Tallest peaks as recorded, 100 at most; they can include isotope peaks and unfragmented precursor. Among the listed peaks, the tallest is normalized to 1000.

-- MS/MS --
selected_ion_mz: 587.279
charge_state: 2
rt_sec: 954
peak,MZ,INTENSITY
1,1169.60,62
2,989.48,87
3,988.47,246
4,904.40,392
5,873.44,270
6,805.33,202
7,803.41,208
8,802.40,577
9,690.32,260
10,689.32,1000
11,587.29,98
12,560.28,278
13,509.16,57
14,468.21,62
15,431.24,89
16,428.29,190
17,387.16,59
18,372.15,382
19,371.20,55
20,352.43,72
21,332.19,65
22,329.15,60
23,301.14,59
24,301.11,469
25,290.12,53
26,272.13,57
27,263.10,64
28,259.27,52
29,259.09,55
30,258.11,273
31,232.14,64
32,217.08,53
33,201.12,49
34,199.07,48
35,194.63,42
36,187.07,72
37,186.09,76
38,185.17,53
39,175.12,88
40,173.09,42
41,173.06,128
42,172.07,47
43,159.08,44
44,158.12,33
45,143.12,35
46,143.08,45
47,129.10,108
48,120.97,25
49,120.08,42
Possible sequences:
1. [Carbamyl]-AADALEEQQR [99%]
Formula: C46H76N16O20
Monoisotopic mass: 1172.5422 Da
Explained intensity: 63%
Taxon: Homo sapiens
Fragment ions:
689.32: y(5)
802.40: y(6)
301.11: b(3)
372.15: b(4)
560.28: y(4)
258.11: internal-EQ
873.44: y(7)
690.32: y(5)+i
988.47: y(8)
803.41: y(6)+i
431.24: y(3)
175.12: y(1)
186.09: b(2)
187.07: internal-AD
259.09: internal-EE
159.08: internal-AD-CO

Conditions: The sample was sourced from Homo sapiens. Conditions of this sample: run type: fraction series; strain: HEK293; material: cells; fraction: 02. Enzyme used for proteolysis: trypsin. Ion dissociation was performed by HCD.